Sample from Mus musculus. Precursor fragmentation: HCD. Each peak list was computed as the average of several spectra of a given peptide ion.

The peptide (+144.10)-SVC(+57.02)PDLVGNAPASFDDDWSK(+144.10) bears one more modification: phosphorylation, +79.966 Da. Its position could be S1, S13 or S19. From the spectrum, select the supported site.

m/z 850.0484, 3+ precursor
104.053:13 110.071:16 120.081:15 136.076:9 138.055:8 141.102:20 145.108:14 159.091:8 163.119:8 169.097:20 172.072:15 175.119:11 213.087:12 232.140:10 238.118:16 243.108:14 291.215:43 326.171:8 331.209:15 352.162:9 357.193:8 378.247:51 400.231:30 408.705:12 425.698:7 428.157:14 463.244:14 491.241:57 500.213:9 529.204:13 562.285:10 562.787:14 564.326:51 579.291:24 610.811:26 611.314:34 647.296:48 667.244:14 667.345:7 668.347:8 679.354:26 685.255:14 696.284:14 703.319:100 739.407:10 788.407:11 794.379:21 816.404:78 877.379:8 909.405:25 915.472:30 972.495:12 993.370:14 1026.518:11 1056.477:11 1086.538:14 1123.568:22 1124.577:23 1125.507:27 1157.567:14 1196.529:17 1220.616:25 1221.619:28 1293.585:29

S13, not S19, is consistent with y2 at 378.247, y3 at 564.326 and y4 at 679.354. On the basis of b3 at 491.241, b5 at 703.319 and b6 at 816.404, the site that fits is S13, not S1. site: S13 | peptide: (+144.10)-SVC(+57.02)PDLVGNAPAS(+79.97)FDDDWSK(+144.10).

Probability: 99%
Ion assignments: 120.081 imm. F, 141.102 int AP-CO, 145.108 tag ion, 159.091 imm. W, 169.097 int AP, 172.072 int GN, 213.087 int PD, 232.140 b1, 243.108 int GNA, 291.215 y1, 326.171 int PDL, 331.209 b2, 378.247 y2, 463.244 a3, 491.241 b3, 564.326 y3, 647.296 y10-H3PO4²⁺, 679.354 y4, 696.284 y10²⁺, 703.319 b5, 788.407 a6, 794.379 y5, 816.404 b6, 909.405 y6, 915.472 b7, 972.495 b8, 1056.477 y7, 1086.538 b9, 1157.567 b10, 1196.529 y9-H3PO4, 1293.585 y10-H3PO4